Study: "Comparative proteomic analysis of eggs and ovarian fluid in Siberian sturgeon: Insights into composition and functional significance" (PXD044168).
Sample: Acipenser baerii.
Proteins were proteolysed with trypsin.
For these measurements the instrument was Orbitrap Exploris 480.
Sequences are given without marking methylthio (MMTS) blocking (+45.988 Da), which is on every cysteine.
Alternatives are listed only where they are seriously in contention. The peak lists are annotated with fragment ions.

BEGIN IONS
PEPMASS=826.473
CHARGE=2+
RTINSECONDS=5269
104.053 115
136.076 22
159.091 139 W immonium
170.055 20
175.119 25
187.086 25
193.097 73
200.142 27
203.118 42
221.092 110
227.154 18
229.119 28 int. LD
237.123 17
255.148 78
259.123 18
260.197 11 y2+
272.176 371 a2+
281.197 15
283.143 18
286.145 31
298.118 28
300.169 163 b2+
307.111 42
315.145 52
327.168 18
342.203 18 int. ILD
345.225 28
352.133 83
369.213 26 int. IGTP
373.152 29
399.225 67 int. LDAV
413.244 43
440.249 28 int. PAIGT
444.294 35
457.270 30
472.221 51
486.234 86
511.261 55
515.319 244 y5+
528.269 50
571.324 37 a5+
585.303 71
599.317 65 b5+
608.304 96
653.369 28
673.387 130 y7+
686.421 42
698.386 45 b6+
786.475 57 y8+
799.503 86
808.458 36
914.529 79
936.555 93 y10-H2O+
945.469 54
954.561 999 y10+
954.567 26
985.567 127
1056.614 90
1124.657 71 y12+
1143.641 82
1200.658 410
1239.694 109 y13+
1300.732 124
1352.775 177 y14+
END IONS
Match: WILDAVPAIGTPSALK, 0.99
Modifications: none; Chemical formula: C78H126N18O21; Bond coverage: 9 of 15; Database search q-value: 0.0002; Protein: Vitellogenin (EOD39_12989, A0A662YPP2); Neutral mass: 1650.931 Da; Residues the ladder does not order: W1-I2, P7-A8, G10-T11, P12-A14, L15-K16
Apparently also in the isolation window: GYMVGSAADLLEVGLR (2+, m/z 825.93): y1+ 175.12, b2+ 221.09, y3+ 345.23, b3+ 352.13, y4+ 444.29, y6+ 686.42, y7+ 799.50, y8+ 914.53, y9+ 985.57, y11+ 1143.64, y12+ 1200.66